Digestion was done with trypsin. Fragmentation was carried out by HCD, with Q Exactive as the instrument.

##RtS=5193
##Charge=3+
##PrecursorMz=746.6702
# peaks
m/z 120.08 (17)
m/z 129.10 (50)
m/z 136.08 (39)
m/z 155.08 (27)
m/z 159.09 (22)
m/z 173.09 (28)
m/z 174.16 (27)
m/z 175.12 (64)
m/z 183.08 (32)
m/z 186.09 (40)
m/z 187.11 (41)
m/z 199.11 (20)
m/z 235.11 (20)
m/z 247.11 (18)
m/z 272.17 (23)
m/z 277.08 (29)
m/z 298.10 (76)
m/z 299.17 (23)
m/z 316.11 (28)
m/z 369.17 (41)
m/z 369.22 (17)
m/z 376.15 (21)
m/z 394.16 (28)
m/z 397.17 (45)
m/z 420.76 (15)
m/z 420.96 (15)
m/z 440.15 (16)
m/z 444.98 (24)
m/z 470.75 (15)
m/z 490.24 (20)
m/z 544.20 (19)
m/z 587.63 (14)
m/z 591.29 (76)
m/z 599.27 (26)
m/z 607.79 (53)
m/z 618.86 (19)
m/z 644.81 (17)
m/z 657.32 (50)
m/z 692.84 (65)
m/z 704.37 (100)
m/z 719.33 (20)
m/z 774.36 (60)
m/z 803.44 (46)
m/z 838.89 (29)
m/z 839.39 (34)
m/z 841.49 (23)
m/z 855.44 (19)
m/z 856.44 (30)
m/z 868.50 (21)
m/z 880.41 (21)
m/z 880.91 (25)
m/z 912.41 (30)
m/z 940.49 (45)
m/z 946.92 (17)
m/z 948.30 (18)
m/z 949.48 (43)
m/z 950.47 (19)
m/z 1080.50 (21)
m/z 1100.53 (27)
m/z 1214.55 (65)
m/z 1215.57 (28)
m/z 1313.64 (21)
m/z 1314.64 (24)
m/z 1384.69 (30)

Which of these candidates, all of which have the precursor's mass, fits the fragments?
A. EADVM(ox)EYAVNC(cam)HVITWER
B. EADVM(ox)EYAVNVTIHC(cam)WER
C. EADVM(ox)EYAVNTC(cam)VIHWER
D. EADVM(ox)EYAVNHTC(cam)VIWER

Answer A: EADVM(ox)EYAVNC(cam)HVITWER.

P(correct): 99%
Ions assigned: 175.12 y1 +R | 490.24 y3 +WE | 591.29 y4 +T | 704.37 y5 +I | 803.44 y6 +V | 940.49 y7 +H | 470.75 y7²⁺ | 1100.53 y8 +C(cam) | 1214.55 y9 +N | 607.79 y9²⁺ | 1313.64 y10 +V | 657.32 y10²⁺ | 1384.69 y11 +A | 692.84 y11²⁺ | 774.36 y12²⁺ +Y | 838.89 y13²⁺ +E | 912.41 y14²⁺ +M(ox) | 316.11 b3 +EAD | 599.27 y9-NH3²⁺ | 880.41 y14-CH4SO²⁺ | 183.08 b2-H2O | 298.10 b3-H2O | 397.17 b4-H2O | 544.20 b5-H2O | 173.09 a2 | 235.11 YA internal | 247.11 VM(ox) internal | 277.08 M(ox)E internal | 376.15 VM(ox)E internal | 440.15 M(ox)EY internal | 136.08 imm(Y) | 159.09 imm(W) | 839.39 y13²⁺ 13C | 880.91 y14-CH4SO²⁺ 13C | 1314.64 y10 13C